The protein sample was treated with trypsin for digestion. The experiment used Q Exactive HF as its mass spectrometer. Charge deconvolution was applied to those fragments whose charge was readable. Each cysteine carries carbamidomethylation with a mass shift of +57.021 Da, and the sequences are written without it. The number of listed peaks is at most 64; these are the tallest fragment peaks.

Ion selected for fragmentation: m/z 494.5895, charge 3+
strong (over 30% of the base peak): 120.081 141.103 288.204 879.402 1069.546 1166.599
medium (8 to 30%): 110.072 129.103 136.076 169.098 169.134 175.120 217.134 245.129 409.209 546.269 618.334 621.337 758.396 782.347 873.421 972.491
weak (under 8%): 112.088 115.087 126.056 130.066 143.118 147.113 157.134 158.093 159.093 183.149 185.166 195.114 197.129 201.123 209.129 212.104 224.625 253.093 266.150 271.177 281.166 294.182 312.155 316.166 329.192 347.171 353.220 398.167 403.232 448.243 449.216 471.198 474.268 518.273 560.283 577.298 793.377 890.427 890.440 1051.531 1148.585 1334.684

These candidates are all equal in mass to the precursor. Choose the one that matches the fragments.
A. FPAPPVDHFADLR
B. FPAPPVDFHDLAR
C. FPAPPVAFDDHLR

Best fit: A

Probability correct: 0.99
Ion assignments: y1 = 175.120 | y2 = 288.204 | y3 = 403.232 | y4 = 474.268 | y5 = 621.337 | y6 = 758.396 | y7 = 873.421 | y8 = 972.491 | y9 = 1069.546 | y10 = 1166.599 | y12 = 1334.684 | b2 = 245.129 | b3 = 316.166 | y1-NH3 = 158.093 | y2-NH3 = 271.177 | y9-H2O = 1051.531 | y10-H2O = 1148.585 | a2 = 217.134 | PA-CO internal = 141.103 | PA internal = 169.098 | PV-CO internal = 169.134 | PP internal = 195.114 | PV internal = 197.129 | DH internal = 253.093 | PAP internal = 266.150 | PPV internal = 294.182 | PVD internal = 312.155 | PPVD internal = 409.209 | PVDH internal = 449.216 | DHFA internal = 471.198 | PPVDH internal = 546.269 | PAPPVD internal = 577.298 | immonium H = 110.072 | immonium R-NH3 = 112.088 | immonium F = 120.081